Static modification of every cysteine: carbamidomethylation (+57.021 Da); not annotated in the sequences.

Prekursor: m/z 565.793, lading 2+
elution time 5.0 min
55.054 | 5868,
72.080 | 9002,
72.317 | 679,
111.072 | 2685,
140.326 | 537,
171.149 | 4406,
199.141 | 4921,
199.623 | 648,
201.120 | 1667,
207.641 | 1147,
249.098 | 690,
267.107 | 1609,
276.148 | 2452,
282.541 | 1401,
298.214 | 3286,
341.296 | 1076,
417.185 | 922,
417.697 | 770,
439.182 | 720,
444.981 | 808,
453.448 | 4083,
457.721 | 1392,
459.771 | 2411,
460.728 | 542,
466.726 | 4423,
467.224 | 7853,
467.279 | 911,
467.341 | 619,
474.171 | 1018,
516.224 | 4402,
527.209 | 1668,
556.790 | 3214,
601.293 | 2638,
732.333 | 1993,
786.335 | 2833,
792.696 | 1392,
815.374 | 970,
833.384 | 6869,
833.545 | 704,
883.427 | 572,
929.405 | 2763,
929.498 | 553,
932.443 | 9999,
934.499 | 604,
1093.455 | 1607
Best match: VVVTMEHSTK, near certain, 99%
Bonds covered: 5 of 9
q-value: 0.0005
From protein: 3-oxoacid CoA-transferase (OXCT2, A0A9L0S1J1)
Position in protein: 536-545
Taxon: Equus caballus
Observed mass: 1129.571 Da
Residues the ladder does not order: E6-S8, T9-K10
Annotation: {"72.080": "imm(V)", "171.149": "a2", "199.141": "b2", "249.098": "int. EH-18", "267.107": "int. EH", "298.214": "b3", "457.721": "y8-18(2+)", "466.726": "y8(2+)", "556.790": "prec-18(2+)", "601.293": "y5", "732.333": "y6", "815.374": "y7-18", "833.384": "y7", "883.427": "b8", "932.443": "y8"}

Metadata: The sample comes from Equus caballus. Recorded for this sample: material: spermatozoa; method: reversed-phase UHPLC, positive ESI, Q-TOF, auto MS/MS, label-free. Protease used: trypsin. Fragmentation used: CID.